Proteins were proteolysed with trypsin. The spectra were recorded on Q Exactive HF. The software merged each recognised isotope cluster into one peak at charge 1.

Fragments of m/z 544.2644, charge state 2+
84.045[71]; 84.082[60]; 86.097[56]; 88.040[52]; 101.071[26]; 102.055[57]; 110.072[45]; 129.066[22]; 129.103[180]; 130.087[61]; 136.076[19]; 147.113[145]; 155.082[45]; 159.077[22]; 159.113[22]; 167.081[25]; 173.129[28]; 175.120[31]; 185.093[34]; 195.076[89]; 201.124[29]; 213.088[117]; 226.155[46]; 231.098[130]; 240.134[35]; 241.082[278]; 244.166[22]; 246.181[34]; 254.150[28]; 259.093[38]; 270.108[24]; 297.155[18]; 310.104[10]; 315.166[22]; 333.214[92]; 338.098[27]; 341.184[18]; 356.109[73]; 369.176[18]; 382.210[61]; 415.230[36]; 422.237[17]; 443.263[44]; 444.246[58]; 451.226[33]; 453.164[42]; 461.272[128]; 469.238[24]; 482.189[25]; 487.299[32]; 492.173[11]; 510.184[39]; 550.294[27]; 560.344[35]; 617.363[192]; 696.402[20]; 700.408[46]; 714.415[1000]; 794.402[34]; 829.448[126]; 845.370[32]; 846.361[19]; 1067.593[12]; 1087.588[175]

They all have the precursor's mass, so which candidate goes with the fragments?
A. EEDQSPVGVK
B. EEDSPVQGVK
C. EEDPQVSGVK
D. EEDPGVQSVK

Final answer: D, EEDPGVQSVK.

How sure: firm
Matched peaks:
- 147.11: y1
- 246.18: y2
- 333.21: y3
- 461.27: y4
- 560.34: y5
- 617.36: y6
- 714.42: y7
- 829.45: y8
- 415.23: y8++
- 259.09: b2
- 129.10: y1-H2O
- 130.09: y1-NH3
- 443.26: y4-H2O
- 444.25: y4-NH3
- 696.40: y7-H2O
- 241.08: b2-H2O
- 356.11: b3-H2O
- 453.16: b4-H2O
- 510.18: b5-H2O
- 102.06: a1
- 231.10: a2
- 155.08: int. PG
- 185.09: int. DP-CO
- 213.09: int. DP
- 254.15: int. PGV
- 270.11: int. DPG
- 297.16: int. VQS-H2O
- 315.17: int. VQS
- 369.18: int. DPGV
- 382.21: int. PGVQ
- 469.24: int. PGVQS
- 84.05: E-H2O immonium
- 84.08: K-NH3 immonium
- 88.04: D immonium
- 101.07: Q immonium